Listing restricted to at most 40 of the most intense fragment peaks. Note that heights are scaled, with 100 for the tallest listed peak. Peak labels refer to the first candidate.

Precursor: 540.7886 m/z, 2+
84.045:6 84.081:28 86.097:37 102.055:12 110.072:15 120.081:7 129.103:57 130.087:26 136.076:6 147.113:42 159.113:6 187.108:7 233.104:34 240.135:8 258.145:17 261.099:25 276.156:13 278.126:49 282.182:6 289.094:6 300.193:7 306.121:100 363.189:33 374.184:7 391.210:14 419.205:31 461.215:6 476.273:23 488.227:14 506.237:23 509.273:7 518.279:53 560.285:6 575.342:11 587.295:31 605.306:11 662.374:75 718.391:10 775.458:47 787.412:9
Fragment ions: no ion series assigned
Best match: unknown

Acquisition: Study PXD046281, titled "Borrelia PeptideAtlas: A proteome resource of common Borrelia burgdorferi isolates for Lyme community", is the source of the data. Sample from Borreliella burgdorferi.